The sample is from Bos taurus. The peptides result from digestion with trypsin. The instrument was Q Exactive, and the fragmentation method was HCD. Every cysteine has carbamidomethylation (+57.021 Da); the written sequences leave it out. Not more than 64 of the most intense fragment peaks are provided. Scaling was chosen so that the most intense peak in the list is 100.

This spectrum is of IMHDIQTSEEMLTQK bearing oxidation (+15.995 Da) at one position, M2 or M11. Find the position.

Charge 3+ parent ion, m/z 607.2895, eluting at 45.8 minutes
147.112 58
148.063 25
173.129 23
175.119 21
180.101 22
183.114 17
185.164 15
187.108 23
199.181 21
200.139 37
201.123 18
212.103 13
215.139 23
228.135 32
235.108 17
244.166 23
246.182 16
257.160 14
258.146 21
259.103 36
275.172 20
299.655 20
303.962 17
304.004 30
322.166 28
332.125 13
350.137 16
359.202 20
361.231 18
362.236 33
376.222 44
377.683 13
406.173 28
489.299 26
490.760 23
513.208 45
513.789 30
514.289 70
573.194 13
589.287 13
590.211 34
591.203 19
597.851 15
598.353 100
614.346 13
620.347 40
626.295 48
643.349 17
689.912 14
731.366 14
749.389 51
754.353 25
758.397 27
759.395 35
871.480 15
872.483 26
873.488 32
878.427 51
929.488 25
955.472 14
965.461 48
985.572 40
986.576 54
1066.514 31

Result: site M2, IM(+15.99)HDIQTSEEMLTQK. Ion evidence (y6 at 749.389, y7 at 878.427 and y8 at 965.461) fits M2, not M11.

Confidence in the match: 99%
Annotation: 147.112 y1 | 275.172 y2 | 376.222 y3 | 489.299 y4 | 620.347 y5 | 749.389 y6 | 878.427 y7 | 965.461 y8 | 1066.514 y9 | 513.208 b4 | 626.295 b5 | 754.353 b6 | 377.683 b6++ | 257.160 y2-H2O | 258.146 y2-NH3 | 180.101 y3-NH3++ | 731.366 y6-H2O